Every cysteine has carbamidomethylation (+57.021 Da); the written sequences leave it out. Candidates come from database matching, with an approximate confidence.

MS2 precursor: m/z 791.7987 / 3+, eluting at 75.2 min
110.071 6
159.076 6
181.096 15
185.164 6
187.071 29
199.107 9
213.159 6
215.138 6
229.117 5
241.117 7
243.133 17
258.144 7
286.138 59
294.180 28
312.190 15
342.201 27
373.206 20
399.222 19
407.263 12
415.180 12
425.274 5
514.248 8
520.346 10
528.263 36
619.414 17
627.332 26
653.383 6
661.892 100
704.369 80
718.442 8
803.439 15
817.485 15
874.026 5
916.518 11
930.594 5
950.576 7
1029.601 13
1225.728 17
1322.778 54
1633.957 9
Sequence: DAVIEVIPTLPPVILVPPHPEK - 99%
Formula: C113H185N25O30 | Monoisotopic mass: 2372.3719 Da | Precursor mass error: +1.0 ppm | Intensity explained: 94% | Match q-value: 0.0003 | Measured neutral mass: 2372.374 Da | Residues the ladder does not order: D1-A2, P8-L10, P12-V13, P17-H19, P20-K22
Fragment ions: imm. H = 110.071, a2 = 159.076, internal PT-H2O = 181.096, internal VI-CO = 185.164, b2 = 187.071, internal PT = 199.107, internal VI = 213.159, internal TL = 215.138, internal EV = 229.117, internal IE = 243.133, a3 = 258.144, b3 = 286.138, internal PPV = 294.180, internal IPT = 312.190, internal VIE = 342.201, y3 = 373.206, b4 = 399.222, internal LPPV = 407.263, internal IPTL = 425.274, internal PPVIL = 520.346, b5 = 528.263, internal PPVILV = 619.414, b6 = 627.332, y12-NH3(2+) = 653.383, y12(2+) = 661.892, y6 = 704.369, y7 = 803.439, y15(2+) = 817.485, y16(2+) = 874.026, y8 = 916.518, y9 = 1029.601, y11 = 1225.728, y12 = 1322.778, y15 = 1633.957

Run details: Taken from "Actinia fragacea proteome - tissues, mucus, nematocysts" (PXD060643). Sample species: Actinia fragacea. Conditions of this sample: extract: SDT buffer protein extract, trypsin digest. The proteins underwent trypsin digestion. Spectra were acquired on Q Exactive HF.